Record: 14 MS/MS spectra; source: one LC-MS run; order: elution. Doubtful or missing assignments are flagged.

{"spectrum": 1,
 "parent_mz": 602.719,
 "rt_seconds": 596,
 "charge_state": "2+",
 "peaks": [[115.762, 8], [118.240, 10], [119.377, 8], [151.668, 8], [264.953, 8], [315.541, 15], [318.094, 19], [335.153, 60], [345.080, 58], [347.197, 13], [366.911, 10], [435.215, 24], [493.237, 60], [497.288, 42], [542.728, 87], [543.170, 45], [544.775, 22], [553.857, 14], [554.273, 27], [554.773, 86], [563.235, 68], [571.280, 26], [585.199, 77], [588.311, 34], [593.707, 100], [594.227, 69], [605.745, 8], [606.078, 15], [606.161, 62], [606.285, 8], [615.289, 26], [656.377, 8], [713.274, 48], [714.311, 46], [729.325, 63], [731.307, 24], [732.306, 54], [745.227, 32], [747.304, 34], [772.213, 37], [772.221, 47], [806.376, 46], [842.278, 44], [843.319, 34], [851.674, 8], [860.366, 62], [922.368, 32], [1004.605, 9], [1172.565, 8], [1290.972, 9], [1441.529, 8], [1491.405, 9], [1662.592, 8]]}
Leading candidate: TY[Phospho]EC[Carbamidomethyl]HVC[Carbamidomethyl]R
Confidence in the match: 0.98
Source protein: Zinc finger protein 197 (ZNF197, O14709)
Fragment annotation: y2 (335.153) | y4 (571.280) | y5 (731.307) | y6 (860.366) | b2 (345.080) | y6-NH3 (843.319) | parent-H2O++ (593.707)

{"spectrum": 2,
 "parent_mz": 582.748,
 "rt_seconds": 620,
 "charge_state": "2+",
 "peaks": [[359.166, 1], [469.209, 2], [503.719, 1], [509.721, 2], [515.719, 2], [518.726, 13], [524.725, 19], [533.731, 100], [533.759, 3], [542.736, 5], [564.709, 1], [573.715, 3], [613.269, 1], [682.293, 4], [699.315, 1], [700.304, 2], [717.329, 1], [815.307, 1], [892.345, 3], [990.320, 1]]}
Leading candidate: ET[Phospho]HRDRDR
Confidence in the match: 0.60
Fragment annotation: y7-NH3++ (509.721) | parent-H3PO4++ (533.759)

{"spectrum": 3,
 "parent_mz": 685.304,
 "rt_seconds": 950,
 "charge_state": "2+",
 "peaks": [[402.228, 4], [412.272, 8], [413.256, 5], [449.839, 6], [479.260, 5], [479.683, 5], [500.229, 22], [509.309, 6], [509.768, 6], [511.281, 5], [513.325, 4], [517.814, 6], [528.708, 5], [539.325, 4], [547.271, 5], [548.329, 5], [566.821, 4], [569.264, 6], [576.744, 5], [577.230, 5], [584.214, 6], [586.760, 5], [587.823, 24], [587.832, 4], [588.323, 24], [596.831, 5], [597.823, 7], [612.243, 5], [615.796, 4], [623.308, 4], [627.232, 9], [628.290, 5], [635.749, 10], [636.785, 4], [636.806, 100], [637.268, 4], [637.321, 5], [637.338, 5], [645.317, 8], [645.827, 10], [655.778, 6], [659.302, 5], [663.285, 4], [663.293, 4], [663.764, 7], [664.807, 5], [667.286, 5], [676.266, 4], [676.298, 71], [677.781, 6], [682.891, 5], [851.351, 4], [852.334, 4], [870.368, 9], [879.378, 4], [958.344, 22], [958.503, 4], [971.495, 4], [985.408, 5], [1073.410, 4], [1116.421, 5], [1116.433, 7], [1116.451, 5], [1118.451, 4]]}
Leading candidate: RPMDGTY[Phospho]GPPAK
Confidence in the match: 0.90
Source protein: AT-rich interactive domain-containing protein 1A (ARID1A, O14497)
Fragment annotation: y8 (870.368) | y9 (985.408) | y10 (1116.451) | b4 (500.229) | b8 (958.344) | b8++ (479.683) | b11++ (612.243) | parent-H2O++ (676.298)

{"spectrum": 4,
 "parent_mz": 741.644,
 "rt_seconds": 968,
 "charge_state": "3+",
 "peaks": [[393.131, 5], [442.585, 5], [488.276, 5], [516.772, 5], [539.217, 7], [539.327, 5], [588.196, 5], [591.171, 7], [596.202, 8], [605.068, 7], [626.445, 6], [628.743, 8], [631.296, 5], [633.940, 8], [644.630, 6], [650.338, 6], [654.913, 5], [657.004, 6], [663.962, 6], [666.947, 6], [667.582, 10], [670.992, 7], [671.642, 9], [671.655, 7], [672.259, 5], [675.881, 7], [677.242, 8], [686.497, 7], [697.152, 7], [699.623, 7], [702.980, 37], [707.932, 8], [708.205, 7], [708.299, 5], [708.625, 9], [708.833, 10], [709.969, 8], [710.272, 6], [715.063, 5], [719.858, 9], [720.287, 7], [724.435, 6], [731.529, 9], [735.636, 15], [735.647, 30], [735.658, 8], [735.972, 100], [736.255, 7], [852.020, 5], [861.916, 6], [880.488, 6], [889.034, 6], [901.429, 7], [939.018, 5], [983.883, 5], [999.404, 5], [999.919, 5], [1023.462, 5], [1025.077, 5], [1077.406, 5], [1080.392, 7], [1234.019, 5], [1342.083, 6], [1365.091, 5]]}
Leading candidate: QPPYS[Phospho]PHHS[Phospho]PTPSPHGSPR
Confidence in the match: 0.25
Close rivals: QPPY[Phospho]S[Phospho]PHHSPTPSPHGSPR, 0.15; QPPY[Phospho]SPHHS[Phospho]PTPSPHGSPR, 0.10
Fragment annotation under the best match: y6 (650.338) | y10++ (516.772) | y17++ (999.404) | b9++ (596.202) | parent-H2O+++ (735.636) | parent-NH3+++ (735.972)

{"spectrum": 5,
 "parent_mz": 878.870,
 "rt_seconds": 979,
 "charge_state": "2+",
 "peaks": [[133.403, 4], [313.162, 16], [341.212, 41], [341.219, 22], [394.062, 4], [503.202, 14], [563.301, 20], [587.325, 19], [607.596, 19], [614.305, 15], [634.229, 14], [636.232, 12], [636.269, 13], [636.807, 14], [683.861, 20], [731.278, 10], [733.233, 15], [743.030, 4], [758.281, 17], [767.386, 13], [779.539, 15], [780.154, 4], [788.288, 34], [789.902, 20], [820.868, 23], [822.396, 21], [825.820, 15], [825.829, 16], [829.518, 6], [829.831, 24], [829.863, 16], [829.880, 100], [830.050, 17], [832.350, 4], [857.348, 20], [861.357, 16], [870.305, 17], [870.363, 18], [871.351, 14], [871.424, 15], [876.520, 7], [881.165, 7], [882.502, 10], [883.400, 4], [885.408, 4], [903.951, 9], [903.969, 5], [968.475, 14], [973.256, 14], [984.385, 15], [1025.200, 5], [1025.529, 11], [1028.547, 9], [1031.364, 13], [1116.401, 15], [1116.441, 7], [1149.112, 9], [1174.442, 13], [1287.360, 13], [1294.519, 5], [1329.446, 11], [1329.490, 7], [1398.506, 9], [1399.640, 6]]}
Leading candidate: SRS[Phospho]PGS[Phospho]PVGEGTGSPPK
Confidence in the match: 0.60
Close rivals: S[Phospho]RSPGS[Phospho]PVGEGTGSPPK, 0.30
Source protein: Alpha-adducin (ADD1, P35611)
Fragment annotation under the best match: y3 (341.219) | y11 (1025.529) | b13 (1329.490) | b3-H3PO4 (313.162) | b6-H3PO4 (634.229) | b7-H3PO4 (731.278) | b14-H2O (1398.506) | parent-H3PO4++ (829.880) | parent-NH3++ (870.363)

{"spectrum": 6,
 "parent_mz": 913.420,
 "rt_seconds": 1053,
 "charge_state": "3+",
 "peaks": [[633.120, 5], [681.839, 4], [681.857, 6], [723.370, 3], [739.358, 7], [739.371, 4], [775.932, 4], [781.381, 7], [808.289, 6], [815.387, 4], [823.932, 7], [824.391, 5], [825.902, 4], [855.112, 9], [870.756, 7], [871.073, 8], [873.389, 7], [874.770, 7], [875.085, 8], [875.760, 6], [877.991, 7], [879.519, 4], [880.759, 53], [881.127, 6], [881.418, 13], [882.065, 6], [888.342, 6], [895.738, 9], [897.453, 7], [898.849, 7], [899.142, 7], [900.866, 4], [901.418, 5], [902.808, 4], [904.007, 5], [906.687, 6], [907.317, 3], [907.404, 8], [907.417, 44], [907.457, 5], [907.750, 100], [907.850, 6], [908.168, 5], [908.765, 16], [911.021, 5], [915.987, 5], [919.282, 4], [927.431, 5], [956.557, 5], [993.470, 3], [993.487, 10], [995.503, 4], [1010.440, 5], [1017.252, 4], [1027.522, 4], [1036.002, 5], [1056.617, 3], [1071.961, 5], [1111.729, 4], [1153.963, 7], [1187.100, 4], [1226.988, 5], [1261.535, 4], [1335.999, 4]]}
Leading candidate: ERPVQS[Phospho]LKTSRDTS[Phospho]PSSGSAVSSSK
Confidence in the match: 0.15
Close rivals: ERPVQSLKTS[Phospho]RDTS[Phospho]PSSGSAVSSSK, 0.15; ERPVQSLKT[Phospho]SRDTS[Phospho]PSSGSAVSSSK, 0.10
Fragment annotation under the best match: y11 (993.487) | y13 (1261.535) | b11++ (681.857) | b12++ (739.358) | b14++ (873.389) | b13-NH3++ (781.381) | b14-H3PO4++ (824.391) | b19-H2O++ (1071.961) | parent-H3PO4+++ (880.759) | parent-H2O+++ (907.417) | parent-NH3+++ (907.750)

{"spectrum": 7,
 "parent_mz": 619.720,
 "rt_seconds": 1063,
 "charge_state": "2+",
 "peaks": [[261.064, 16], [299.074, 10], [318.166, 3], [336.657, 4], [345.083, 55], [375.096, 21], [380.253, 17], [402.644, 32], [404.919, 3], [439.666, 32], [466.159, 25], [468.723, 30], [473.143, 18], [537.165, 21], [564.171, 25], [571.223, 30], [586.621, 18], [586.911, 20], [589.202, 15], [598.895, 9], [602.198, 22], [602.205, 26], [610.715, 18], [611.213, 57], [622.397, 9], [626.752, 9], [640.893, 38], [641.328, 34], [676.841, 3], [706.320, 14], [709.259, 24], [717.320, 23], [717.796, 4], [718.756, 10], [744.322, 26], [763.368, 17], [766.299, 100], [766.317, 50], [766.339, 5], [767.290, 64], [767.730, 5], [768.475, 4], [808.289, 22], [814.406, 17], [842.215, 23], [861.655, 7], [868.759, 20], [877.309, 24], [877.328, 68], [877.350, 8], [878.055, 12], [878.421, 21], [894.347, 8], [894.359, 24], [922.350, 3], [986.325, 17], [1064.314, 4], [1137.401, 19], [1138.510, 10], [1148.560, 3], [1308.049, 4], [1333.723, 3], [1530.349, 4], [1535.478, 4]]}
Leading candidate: TY[Phospho]QGSY[Phospho]GFR
Confidence in the match: 0.95
Source protein: Cellular tumor antigen p53 (TP53, P04637)
Fragment annotation: y5 (709.259) | y6 (766.299) | y7 (894.347) | b2 (345.083) | b3 (473.143) | b8 (1064.314) | y7-NH3 (877.328) | b6-H2O (842.215) | parent-H2O++ (610.715)

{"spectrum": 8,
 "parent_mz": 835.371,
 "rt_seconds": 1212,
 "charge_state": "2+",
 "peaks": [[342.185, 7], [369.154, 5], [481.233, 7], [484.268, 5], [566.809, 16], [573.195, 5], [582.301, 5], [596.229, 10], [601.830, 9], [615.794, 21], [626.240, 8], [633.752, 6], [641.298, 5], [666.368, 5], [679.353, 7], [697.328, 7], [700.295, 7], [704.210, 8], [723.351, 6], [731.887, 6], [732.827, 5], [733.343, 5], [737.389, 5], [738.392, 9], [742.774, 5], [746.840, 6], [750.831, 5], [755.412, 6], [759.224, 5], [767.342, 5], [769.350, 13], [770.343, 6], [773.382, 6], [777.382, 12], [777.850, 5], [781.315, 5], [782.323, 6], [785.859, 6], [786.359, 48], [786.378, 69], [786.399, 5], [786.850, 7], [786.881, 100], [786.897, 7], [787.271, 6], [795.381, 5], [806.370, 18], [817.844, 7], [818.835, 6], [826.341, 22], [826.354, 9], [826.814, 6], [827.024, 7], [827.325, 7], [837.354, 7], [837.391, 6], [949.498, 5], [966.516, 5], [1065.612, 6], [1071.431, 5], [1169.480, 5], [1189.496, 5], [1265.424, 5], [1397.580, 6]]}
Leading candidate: GSKS[Phospho]PS[Phospho]PRPNMPVR
Confidence in the match: 0.50
Close rivals: GS[Phospho]KSPS[Phospho]PRPNMPVR, 0.05
Fragment annotation under the best match: y8 (966.516) | y10++ (615.794) | y11 (1397.580) | b6 (704.210) | y4-H2O (484.268) | y8-NH3 (949.498) | y10-H3PO4++ (566.809) | parent-H3PO4++ (786.378) | parent-H2O++ (826.354) | parent-H3PO4++ iso1 (786.881)

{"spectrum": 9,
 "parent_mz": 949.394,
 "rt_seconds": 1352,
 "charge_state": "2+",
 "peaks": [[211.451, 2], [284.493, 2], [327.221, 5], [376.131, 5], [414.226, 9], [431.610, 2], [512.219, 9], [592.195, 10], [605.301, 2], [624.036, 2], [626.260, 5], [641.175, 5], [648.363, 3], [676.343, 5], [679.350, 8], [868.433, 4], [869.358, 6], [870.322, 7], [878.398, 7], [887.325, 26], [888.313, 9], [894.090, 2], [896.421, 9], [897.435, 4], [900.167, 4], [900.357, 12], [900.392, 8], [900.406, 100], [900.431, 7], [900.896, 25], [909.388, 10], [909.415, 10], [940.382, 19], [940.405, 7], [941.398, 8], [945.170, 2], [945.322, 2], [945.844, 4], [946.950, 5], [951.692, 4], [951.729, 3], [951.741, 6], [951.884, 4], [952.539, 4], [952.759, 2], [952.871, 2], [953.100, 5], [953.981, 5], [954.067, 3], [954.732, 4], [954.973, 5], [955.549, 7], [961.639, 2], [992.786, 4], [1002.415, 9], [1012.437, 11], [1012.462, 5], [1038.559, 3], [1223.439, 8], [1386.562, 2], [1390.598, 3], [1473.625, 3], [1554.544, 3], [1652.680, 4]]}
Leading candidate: RAETFAGYDC[Carbamidomethyl]TNSPT[Phospho]K
Confidence in the match: 0.65
Close rivals: RAETFAGYDC[Carbamidomethyl]TNS[Phospho]PTK, 0.20
Source protein: Rho guanine nucleotide exchange factor 18 (ARHGEF18, Q6ZSZ5)
Fragment annotation under the best match: y4 (512.219) | y5 (626.260) | y7 (887.325) | b5 (605.301) | b6 (676.343) | b8 (896.421) | b12 (1386.562) | b13 (1473.625) | y7-NH3 (870.322) | a8 (868.433) | parent-H3PO4++ (900.406) | parent-H2O++ (940.382)

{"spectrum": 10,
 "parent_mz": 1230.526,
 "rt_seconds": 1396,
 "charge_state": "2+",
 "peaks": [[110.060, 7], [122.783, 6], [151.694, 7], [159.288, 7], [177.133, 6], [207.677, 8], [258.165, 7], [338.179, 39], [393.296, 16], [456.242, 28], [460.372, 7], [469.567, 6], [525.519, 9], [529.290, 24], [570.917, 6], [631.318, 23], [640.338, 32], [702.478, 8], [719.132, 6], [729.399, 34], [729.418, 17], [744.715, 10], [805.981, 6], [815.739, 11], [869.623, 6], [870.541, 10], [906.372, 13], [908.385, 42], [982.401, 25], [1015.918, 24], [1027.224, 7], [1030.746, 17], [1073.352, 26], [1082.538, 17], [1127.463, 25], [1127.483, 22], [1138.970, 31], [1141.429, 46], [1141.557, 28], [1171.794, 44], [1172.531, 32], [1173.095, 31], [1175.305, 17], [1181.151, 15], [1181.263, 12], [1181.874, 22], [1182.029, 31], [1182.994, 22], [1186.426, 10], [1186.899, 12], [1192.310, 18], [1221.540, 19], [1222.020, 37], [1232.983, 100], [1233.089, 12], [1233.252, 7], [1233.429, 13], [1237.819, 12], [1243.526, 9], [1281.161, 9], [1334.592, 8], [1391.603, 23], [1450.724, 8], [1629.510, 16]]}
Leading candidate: ALSSAVQASPTS[Phospho]PGGSPSS[Phospho]PSSGQR
Confidence in the match: 0.30
Close rivals: ALSSAVQASPTSPGGS[Phospho]PSS[Phospho]PSSGQR, 0.25; ALSSAVQAS[Phospho]PTSPGGSPSS[Phospho]PSSGQR, 0.15; ALSSAVQASPT[Phospho]SPGGSPSS[Phospho]PSSGQR, 0.05
Fragment annotation under the best match: y6 (631.318) | y9 (982.401) | y20++ (1015.918) | b6 (529.290) | b14 (1334.592) | b15 (1391.603) | b7-NH3 (640.338) | b12-H3PO4 (1082.538) | parent-H2O++ (1221.540) | parent-NH3++ (1222.020)

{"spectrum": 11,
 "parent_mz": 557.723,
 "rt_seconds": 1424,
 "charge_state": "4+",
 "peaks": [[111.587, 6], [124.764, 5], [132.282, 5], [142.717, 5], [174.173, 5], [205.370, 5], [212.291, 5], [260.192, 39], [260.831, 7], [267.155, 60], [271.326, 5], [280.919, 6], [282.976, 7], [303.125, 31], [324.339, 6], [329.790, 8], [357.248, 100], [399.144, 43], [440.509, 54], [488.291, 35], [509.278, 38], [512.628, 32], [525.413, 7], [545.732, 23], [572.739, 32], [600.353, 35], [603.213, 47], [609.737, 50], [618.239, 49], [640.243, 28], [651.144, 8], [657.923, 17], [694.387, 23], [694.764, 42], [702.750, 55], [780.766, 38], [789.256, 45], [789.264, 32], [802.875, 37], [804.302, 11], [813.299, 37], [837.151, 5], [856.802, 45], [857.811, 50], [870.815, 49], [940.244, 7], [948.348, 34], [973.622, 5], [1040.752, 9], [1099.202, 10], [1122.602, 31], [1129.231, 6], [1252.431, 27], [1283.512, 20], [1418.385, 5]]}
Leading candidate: T[Phospho]HHC[Carbamidomethyl]SEEKEDEDYMPIK
Confidence in the match: 0.55
Close rivals: THHC[Carbamidomethyl]S[Phospho]EEKEDEDYMPIK, 0.25; THHC[Carbamidomethyl]SEEKEDEDY[Phospho]MPIK, 0.10
Source protein: Peptidyl-prolyl cis-trans isomerase-like 4 (PPIL4, Q8WUA2)
Fragment annotation under the best match: y2 (260.192) | y3 (357.248) | y4 (488.291) | b12++ (789.264) | b10-H3PO4++ (618.239) | b12-NH3++ (780.766)

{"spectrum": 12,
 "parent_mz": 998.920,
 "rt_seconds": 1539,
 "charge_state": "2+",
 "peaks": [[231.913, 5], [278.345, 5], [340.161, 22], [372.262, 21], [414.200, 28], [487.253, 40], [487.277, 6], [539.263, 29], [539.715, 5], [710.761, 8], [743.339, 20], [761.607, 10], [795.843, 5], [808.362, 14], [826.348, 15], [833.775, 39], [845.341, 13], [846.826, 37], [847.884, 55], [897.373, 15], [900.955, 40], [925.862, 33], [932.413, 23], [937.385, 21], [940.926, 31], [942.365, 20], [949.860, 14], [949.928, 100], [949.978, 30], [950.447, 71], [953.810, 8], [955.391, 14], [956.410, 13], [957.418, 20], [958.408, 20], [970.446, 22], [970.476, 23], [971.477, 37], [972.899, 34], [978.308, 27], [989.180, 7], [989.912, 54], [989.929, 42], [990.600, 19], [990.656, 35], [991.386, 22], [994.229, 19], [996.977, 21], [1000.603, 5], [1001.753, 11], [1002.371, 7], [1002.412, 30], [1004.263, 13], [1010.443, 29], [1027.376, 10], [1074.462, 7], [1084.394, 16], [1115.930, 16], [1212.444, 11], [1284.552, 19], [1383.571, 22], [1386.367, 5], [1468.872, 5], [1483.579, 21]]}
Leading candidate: GNIET[Phospho]TSEDGQVFS[Phospho]PKK
Confidence in the match: 0.45
Close rivals: GNIETTS[Phospho]EDGQVFS[Phospho]PKK, 0.30; GNIETT[Phospho]SEDGQVFS[Phospho]PKK, 0.15
Source protein: Zinc finger CCCH domain-containing protein 13 (ZC3H13, Q5T200)
Fragment annotation under the best match: y3 (372.262) | y4 (539.263) | y8 (970.476) | b4 (414.200) | b9 (1027.376) | b10 (1084.394) | b11 (1212.444) | b16++ (925.862) | y11-NH3 (1284.552) | y13-H3PO4++ (743.339) | parent-H3PO4++ (949.928) | parent-H2O++ (989.912)

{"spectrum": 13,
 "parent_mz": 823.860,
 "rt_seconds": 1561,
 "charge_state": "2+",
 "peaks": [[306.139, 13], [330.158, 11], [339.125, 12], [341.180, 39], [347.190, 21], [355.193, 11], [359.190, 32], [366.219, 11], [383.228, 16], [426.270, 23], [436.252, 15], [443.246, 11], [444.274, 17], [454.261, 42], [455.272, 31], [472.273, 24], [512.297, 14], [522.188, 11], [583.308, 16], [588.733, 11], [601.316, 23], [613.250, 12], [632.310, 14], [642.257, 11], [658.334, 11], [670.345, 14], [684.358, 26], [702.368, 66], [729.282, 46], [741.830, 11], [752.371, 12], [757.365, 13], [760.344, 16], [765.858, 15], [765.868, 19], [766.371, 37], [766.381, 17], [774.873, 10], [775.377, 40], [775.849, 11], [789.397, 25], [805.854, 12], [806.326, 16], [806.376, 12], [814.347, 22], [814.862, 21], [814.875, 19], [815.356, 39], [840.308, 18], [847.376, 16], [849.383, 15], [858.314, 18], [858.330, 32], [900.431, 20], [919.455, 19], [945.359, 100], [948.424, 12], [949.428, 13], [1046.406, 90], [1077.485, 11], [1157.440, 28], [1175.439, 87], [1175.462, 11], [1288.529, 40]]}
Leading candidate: ASLSLETSESS[Phospho]QEAK
Confidence in the match: 0.90
Close rivals: ASLSLETSES[Phospho]SQEAK, 0.10
Source protein: Inositol hexakisphosphate kinase 1 (IP6K1, Q92551)
Fragment annotation under the best match: y3 (347.190) | y5 (642.257) | y6 (729.282) | y7 (858.330) | y8 (945.359) | y9 (1046.406) | y10 (1175.439) | y11 (1288.529) | b4 (359.190) | b5 (472.273) | b6 (601.316) | b7 (702.368) | b8 (789.397) | y7-H3PO4 (760.344) | y7-H2O (840.308) | y8-H3PO4 (847.376) | y9-H3PO4 (948.424) | y10-H3PO4 (1077.485) | y10-H2O (1157.440) | b4-H2O (341.180) | b5-H2O (454.261) | b6-H2O (583.308) | b7-H2O (684.358) | b9-H2O (900.431) | parent-H3PO4++ (774.873) | parent-H2O++ (814.862) | parent-NH3++ (815.356) | internal LSLE (443.246) | y9-H3PO4 iso1 (949.428)

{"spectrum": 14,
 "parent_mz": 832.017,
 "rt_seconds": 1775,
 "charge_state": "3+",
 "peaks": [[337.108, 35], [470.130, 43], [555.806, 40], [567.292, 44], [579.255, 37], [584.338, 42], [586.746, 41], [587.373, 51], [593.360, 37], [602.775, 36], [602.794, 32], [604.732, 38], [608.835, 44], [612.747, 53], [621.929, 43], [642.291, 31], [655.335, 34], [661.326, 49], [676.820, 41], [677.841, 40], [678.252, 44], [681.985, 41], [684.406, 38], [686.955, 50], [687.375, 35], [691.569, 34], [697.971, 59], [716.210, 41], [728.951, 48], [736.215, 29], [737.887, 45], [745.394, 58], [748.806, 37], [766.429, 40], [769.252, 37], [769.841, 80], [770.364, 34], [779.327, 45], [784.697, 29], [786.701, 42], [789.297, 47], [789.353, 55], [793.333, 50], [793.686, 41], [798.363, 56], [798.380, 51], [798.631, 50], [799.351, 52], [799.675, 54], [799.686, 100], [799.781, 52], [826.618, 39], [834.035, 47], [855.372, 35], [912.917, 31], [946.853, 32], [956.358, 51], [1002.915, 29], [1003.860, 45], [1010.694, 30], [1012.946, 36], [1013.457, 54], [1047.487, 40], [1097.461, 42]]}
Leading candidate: TGSGS[Phospho]PFAGNS[Phospho]PAREGEQDAASLK
Confidence in the match: 0.40
Close rivals: TGS[Phospho]GSPFAGNS[Phospho]PAREGEQDAASLK, 0.10
Fragment annotation under the best match: y10 (1047.487) | y14++ (769.841) | y16++ (855.372) | y19++ (1012.946) | b5 (470.130) | b10 (956.358) | y13-NH3++ (677.841) | parent-H3PO4+++ (799.351) | parent-H3PO4+++ iso1 (799.686)

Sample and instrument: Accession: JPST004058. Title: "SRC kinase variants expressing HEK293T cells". Organism: Homo sapiens. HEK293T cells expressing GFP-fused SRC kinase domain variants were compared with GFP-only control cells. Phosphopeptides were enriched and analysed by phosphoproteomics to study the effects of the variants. Conditions of this sample: strain: HEK293T; material: cell lysate; extract: TiO2 phosphopeptide enrichment. Enzymatic digestion was performed using trypsin.